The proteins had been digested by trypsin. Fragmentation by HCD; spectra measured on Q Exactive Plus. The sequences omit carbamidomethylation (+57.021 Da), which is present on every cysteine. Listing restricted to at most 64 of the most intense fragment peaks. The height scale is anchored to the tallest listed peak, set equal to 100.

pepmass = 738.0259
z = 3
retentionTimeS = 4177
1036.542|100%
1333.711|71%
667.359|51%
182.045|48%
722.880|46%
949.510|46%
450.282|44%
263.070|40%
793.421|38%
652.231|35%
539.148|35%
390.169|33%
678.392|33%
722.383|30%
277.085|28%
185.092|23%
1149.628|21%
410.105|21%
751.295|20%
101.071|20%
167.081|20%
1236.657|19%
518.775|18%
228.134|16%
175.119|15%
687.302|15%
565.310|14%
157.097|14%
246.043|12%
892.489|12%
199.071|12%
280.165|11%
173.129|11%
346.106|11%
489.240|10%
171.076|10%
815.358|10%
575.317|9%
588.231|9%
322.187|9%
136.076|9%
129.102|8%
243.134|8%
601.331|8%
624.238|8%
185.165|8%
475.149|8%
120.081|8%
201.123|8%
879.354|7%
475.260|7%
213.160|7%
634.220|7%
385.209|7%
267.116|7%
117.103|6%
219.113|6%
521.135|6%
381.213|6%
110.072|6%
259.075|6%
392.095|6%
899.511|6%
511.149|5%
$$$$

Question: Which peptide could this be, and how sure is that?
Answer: DM[Oxidation]M[Oxidation]ELVQPSISGVDLDKFR
P(correct): 99%

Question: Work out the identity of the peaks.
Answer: imm. Q (101.071); imm. F (120.081); GV-CO internal (129.102); GV internal (157.097); PS-H2O internal (167.081); SI-CO internal (173.129); y1 (175.119); PS internal (185.092); LV-CO internal (185.165); b2-CH4SO (199.071); SI internal (201.123); LV internal (213.160); VQ internal (228.134); EL internal (243.134); M[Oxidation]E-H2O internal (259.075); b2 (263.070); M[Oxidation]E internal (277.085); y2 (322.187); b3-CH4SO (346.106); PSIS internal (385.209); M[Oxidation]EL internal (390.169); b3-H2O (392.095); b3 (410.105); y3 (450.282); b4-CH4SO (475.149); y8++ (475.260); M[Oxidation]ELV internal (489.240); a4 (511.149); y9++ (518.775); b4-H2O (521.135); b4 (539.148); y4 (565.310); y10++ (575.317); b5-CH4SO (588.231); a5 (624.238); b5-H2O (634.220); b5 (652.231); y12++ (667.359); y5 (678.392); b6-CH4SO (687.302); y13-H2O++ (722.383); y13-NH3++ (722.880); b6 (751.295); y6 (793.421); b7-CH4SO (815.358); b7 (879.354); y7 (892.489); y8 (949.510); y9 (1036.542); y10 (1149.628); y11 (1236.657); y12 (1333.711)

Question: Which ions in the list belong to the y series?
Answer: y1, y2, y3, y4, y5, y6, y7, y8, y9, y10, y11 and y12.

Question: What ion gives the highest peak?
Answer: Peak at m/z 1036.542, assigned y9: the last 9 residues (SGVDLDKFR), charge 1+.

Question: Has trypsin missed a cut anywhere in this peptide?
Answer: The enzyme failed to cut after K17, giving a count of 1.

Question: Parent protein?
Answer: Secretagogin (SCGN, O76038), residues 228 to 246.